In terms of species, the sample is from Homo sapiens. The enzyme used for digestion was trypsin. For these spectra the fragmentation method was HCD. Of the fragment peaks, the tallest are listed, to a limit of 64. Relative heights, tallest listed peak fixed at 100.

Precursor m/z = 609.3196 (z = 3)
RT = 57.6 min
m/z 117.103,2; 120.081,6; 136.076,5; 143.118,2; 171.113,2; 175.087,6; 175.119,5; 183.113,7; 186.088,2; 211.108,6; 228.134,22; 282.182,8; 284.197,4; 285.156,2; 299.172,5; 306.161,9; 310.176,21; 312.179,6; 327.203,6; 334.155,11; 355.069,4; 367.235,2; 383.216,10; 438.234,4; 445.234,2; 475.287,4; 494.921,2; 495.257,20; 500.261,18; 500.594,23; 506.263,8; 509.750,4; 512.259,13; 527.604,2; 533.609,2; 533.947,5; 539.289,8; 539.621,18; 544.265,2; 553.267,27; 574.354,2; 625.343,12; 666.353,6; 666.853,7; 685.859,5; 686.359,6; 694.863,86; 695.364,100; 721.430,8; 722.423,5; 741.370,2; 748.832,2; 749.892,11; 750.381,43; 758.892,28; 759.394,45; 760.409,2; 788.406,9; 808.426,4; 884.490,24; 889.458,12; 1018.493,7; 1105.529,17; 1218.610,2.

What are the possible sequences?
[-17.0265]-QVVQGLLSETYLEAHR
Estimated confidence: near certain
Other contenders: n/a

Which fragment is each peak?
immonium Y 136.08; internal GL-CO 143.12; internal GL 171.11; y1 175.12; a2 183.11; internal QG 186.09; b2 211.11; internal VQ 228.13; a3 282.18; internal GLL 284.20; internal VQG 285.16; internal QGL 299.17; b3 310.18; y2 312.18; internal VVQ 327.20; y3 383.22; b4 438.23; y7++ 445.23; b5 495.26; y13+++ 506.26; y8++ 509.75; y4 512.26; y14+++ 539.29; y9-H2O++ 544.27; y9++ 553.27; y5 625.34; y11++ 666.35; y11++ iso1 666.85; y12-H2O++ 685.86; y12-H2O++ iso1 686.36; y12++ 694.86; y12++ iso1 695.36; b7 721.43; y13-H2O++ 749.89; y13-NH3++ 750.38; y13++ 758.89; y13++ iso1 759.39; y6 788.41; y14++ 808.43; y7 889.46; y8 1018.49; y9 1105.53; y10 1218.61